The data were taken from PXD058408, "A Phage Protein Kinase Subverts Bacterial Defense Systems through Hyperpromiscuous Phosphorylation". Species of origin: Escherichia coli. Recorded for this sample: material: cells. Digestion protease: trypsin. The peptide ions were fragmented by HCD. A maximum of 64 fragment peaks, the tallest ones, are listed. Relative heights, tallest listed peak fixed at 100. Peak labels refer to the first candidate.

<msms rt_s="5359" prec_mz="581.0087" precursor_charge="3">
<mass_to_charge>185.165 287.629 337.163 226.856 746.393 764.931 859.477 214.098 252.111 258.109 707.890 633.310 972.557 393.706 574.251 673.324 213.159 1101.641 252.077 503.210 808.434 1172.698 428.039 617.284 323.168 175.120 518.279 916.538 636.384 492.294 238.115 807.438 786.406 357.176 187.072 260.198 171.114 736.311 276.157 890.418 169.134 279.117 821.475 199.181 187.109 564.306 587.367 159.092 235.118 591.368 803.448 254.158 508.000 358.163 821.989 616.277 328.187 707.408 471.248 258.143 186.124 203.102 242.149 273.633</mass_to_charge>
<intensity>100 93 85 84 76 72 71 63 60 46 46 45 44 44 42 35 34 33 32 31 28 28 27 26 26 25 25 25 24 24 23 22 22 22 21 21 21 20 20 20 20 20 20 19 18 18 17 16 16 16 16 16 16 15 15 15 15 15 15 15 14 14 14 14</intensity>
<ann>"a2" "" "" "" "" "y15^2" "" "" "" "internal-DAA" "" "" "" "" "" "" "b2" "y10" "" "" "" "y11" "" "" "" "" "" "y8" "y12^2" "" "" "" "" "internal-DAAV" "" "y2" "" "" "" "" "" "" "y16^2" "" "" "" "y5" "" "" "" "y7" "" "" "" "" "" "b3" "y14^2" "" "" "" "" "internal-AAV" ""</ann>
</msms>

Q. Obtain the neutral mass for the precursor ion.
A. Computed: 1740.004 Da. Method: (m/z − 1.00728) × 3.

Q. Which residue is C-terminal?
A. Residue: lysine (K).

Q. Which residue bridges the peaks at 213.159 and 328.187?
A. Between the peaks lies a gap of 115.028, matching aspartate (D), for which the residue mass is 115.027.

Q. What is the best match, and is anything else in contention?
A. VLDAAVAGKITDVEVLK
Chance of being right: 99%

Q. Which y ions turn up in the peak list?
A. y2, y5, y7, y8, y10, y11, y12, y14, y15 and y16.

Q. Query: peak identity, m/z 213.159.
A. m/z 213.159 is labelled b2, which refers to the first 2 residues (VL), charge 1+.

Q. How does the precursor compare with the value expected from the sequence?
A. The mass error is +0.6 ppm, as the calculated m/z is 581.0084.

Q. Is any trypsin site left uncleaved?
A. Cleavage was missed after K9, for a total of 1.